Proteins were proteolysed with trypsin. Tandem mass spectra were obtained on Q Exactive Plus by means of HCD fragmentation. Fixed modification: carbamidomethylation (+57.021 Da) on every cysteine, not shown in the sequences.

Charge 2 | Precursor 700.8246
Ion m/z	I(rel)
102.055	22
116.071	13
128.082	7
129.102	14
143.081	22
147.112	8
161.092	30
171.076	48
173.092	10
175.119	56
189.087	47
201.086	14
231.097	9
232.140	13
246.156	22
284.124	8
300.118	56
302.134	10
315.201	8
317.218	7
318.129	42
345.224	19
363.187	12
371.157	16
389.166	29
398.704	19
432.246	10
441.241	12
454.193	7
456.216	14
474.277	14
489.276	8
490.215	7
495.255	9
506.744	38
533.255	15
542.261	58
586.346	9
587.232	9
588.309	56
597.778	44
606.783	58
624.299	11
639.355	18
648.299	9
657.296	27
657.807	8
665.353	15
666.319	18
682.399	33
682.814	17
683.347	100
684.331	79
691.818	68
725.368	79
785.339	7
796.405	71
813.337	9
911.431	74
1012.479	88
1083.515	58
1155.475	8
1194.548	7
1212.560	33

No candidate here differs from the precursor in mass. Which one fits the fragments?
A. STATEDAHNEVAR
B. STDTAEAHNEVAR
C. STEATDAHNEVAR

Choose C, STEATDAHNEVAR.

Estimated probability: 0.99
Marked peaks: imm(E) = 102.055 | a2 = 161.092 | b2-H2O = 171.076 | int(AT) = 173.092 | y1 = 175.119 | b2 = 189.087 | int(EA) = 201.086 | int(TE) = 231.097 | y2 = 246.156 | int(TEA-H2O) = 284.124 | b3-H2O = 300.118 | int(TEA) = 302.134 | b3 = 318.129 | y3 = 345.224 | y6(2+) = 363.187 | b4-H2O = 371.157 | b4 = 389.166 | y7(2+) = 398.704 | y8(2+) = 456.216 | b5 = 490.215 | y9(2+) = 506.744 | y10-H2O(2+) = 533.255 | y10(2+) = 542.261 | b6-H2O = 587.232 | y5 = 588.309 | y11-H2O(2+) = 597.778 | y11(2+) = 606.783 | y12-H2O(2+) = 648.299 | precursor-H2O(2+) = 691.818 | y6 = 725.368 | a8 = 785.339 | y7 = 796.405 | b8 = 813.337 | y8 = 911.431 | y9 = 1012.479 | y10 = 1083.515 | y11-H2O = 1194.548 | y11 = 1212.560